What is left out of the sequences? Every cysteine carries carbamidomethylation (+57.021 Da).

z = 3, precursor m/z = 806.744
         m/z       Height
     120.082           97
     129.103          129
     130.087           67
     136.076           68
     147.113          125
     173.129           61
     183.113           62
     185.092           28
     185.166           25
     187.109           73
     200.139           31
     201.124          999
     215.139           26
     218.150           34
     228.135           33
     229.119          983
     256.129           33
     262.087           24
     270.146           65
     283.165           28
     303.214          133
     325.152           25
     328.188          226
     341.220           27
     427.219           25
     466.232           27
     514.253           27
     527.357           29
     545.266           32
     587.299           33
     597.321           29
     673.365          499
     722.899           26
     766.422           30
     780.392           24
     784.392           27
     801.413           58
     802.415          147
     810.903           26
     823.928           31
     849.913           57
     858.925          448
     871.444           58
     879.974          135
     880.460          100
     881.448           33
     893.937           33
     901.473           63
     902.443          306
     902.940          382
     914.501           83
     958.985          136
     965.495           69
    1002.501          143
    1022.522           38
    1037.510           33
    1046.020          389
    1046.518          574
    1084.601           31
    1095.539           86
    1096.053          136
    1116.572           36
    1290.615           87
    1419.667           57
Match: DLVSSLSPSLESSSQVEPGTDRK
Assignment confidence: almost certain, 99%
Modifications: none
Chemical formula: C100H168N28O41
Monoisotopic mass: 2417.1922 Da
Intensity explained: 81%
Protein match: Enoyl-CoA delta isomerase 2 (ECI2, O75521)
Protein's organism: Homo sapiens
Explained peaks:
ion	m/z
y1	147.113
y2	303.214
y6	673.365
y7	802.415
y8	901.473
y10	1116.572
y12	1290.615
y13	1419.667
y16++	858.925
y17++	902.443
y18++	958.985
y19++	1002.501
y20++	1046.020
y21++	1095.539
b2	229.119
b3	328.188
y1-H2O	129.103
y1-NH3	130.087
y7-H2O	784.392
y16-H2O++	849.913
y17-NH3++	893.937
y20-NH3++	1037.510
b6-H2O	597.321
a2	201.124
internal SP	185.092
internal VS	187.109
internal QV-CO	200.139
internal QV	228.135
internal PGT	256.129
internal PSLE	427.219
internal PSLES	514.253
y17++ isotope	902.940
y20++ isotope	1046.518

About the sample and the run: In terms of species, the sample is from Homo sapiens. The sample: method: Q Exactive, LC-MS/MS. Frag. method: HCD.